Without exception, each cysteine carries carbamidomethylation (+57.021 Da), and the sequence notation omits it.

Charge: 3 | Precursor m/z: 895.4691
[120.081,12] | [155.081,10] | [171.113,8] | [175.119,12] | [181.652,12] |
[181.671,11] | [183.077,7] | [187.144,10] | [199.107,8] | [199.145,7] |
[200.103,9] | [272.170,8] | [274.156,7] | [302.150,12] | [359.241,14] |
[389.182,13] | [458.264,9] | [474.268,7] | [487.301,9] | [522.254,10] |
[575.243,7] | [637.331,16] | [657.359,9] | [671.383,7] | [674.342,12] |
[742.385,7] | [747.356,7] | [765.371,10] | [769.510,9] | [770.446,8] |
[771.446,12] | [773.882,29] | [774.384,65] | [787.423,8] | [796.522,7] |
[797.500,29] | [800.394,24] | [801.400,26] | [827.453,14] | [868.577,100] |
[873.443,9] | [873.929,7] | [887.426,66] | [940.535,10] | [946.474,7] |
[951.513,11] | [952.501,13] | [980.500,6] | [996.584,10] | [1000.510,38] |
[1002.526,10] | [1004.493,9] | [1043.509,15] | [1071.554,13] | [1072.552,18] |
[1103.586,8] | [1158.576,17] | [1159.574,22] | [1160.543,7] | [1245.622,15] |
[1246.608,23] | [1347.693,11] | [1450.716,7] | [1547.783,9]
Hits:
1. VVSTAAQLGIPTPGFSSALSYYDALR 99%
Modified residues: none | Theoretical neutral mass: 2683.3857 Da | Precursor mass error: -0.1 ppm | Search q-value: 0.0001 | Protein's organism: Mycobacterium tuberculosis | Neutral mass: 2683.385 Da | Order not fixed by the main ion series: S3-A5, A6-Q7, P11-T12, P13-F15, A24-L25
Peak assignments:
| m/z | ion |
|---|---|
| 120.08 | imm. F |
| 175.12 | y1 |
| 199.15 | b2 |
| 302.15 | internal PGF |
| 359.24 | y3 |
| 389.18 | internal PGFS |
| 458.26 | b5 |
| 474.27 | y4 |
| 637.33 | y5 |
| 657.36 | b7 |
| 765.37 | y14-NH3^2 |
| 770.45 | b8 |
| 773.88 | y14^2 |
| 800.39 | y6 |
| 827.45 | b9 |
| 887.43 | y7 |
| 940.54 | b10 |
| 1000.51 | y8 |
| 1071.55 | y9 |
| 1158.58 | y10 |
| 1159.57 | y10 13C |
| 1245.62 | y11 |

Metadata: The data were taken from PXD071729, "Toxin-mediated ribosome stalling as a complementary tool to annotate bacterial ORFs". The origin of the sample is Mycobacterium tuberculosis H37Rv. The protease here was trypsin. Acquisition was done on Orbitrap Eclipse.